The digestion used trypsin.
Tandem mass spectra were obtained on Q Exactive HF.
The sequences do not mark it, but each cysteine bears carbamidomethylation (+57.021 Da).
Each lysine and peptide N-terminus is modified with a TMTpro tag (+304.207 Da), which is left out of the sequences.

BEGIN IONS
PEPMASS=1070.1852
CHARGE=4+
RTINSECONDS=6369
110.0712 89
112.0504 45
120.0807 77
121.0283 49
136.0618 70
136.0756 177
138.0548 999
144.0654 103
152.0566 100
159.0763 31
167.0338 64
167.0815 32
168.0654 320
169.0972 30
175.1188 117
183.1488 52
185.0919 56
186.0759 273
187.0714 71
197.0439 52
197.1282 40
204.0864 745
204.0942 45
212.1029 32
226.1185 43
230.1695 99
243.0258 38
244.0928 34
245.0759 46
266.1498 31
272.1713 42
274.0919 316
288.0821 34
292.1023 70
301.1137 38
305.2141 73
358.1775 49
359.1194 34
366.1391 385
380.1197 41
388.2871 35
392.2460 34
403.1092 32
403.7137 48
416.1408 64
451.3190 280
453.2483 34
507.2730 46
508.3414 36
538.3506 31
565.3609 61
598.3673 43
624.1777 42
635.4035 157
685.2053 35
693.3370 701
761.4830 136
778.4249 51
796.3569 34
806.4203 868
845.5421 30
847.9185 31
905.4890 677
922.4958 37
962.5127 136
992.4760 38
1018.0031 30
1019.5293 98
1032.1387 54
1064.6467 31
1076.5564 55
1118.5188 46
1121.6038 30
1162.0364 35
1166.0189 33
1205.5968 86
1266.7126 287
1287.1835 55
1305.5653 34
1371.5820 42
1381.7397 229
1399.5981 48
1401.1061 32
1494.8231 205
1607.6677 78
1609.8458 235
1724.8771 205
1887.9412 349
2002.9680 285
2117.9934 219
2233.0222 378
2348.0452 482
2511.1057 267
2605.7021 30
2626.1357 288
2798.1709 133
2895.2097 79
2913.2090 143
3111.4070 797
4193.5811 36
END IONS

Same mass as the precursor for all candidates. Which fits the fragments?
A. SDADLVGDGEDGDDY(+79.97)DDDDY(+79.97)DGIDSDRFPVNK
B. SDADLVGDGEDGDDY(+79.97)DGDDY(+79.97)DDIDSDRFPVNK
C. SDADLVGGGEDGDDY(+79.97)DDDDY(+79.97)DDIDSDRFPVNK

C. Counting the matched b and y ions gives 13 for A, 15 for B and 18 for C.

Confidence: 99%
Peaks accounted for: {"immonium F": 120.08, "immonium Y": 136.08, "int(GGE)": 244.09, "int(DGD)": 288.08, "int(GGGE)": 301.11, "whole tag": 305.21, "int(GGED)": 359.12, "b1": 392.25, "int(DGDD)": 403.11, "y1": 451.32, "b2": 507.27, "y2": 565.36, "b4": 693.34, "y4": 761.48, "a5": 778.42, "b5": 806.42, "b6": 905.49, "b7": 962.51, "b8": 1019.53, "y6": 1064.65, "b9": 1076.56, "b10": 1205.60, "y8": 1266.71, "y9": 1381.74, "y10": 1494.82, "y11": 1609.85, "y12": 1724.88}